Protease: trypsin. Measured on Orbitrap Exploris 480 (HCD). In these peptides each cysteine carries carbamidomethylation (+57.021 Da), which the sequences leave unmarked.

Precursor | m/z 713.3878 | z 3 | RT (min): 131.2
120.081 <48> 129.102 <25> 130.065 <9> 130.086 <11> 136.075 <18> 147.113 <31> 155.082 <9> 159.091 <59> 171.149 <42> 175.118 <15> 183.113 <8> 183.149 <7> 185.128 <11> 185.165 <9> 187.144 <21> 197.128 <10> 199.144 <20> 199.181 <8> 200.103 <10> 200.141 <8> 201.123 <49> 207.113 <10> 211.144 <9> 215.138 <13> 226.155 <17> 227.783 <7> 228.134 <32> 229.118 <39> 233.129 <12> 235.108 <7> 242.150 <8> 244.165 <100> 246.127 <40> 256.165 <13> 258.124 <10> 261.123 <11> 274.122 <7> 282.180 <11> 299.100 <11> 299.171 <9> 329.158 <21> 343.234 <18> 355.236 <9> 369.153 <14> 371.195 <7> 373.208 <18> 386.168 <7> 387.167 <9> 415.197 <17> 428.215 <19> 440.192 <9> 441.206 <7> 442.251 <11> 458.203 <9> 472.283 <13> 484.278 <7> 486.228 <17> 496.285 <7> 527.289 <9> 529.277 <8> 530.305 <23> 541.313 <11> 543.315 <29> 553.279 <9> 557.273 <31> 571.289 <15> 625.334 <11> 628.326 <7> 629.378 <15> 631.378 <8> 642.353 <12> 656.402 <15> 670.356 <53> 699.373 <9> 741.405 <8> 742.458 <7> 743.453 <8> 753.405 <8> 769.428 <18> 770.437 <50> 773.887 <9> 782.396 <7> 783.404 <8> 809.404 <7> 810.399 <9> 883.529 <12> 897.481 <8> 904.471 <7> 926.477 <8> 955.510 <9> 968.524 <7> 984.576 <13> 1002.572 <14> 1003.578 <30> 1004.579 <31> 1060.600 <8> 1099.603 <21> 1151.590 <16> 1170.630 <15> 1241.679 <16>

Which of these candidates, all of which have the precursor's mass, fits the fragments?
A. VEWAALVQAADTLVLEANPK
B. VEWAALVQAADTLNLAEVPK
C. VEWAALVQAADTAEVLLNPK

Option B, VEWAALVQAADTLNLAEVPK.

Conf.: 0.99
Matched peaks: 129.102 -> y(1)-H2O; 130.086 -> y(1)-NH3; 147.113 -> y(1); 159.091 -> imm. W; 185.128 -> AL internal; 187.144 -> TL-CO internal; 197.128 -> VP internal; 200.103 -> QA internal; 200.141 -> VQ-CO internal; 201.123 -> a(2); 215.138 -> TL internal; 226.155 -> y(2)-H2O; 228.134 -> VQ internal; 229.118 -> b(2); 244.165 -> y(2); 256.165 -> AAL internal; 258.124 -> WA internal; 299.171 -> VQA internal; 329.158 -> WAA internal; 343.234 -> y(3); 355.236 -> AALV internal; 369.153 -> EWA-H2O internal; 386.168 -> QAAD internal; 387.167 -> EWA internal; 415.197 -> b(3); 428.215 -> NLAE internal; 458.203 -> EWAA internal; 472.283 -> y(4); 484.278 -> y(9)-NH3^2; 486.228 -> b(4); 529.277 -> a(5); 543.315 -> y(5); 557.273 -> b(5); 656.402 -> y(6); 670.356 -> b(6); 753.405 -> y(7)-NH3; 769.428 -> b(7); 770.437 -> y(7); 883.529 -> y(8); 897.481 -> b(8); 955.510 -> y(18)^2; 968.524 -> b(9); 984.576 -> y(9); 1099.603 -> y(10); 1170.630 -> y(11); 1241.679 -> y(12)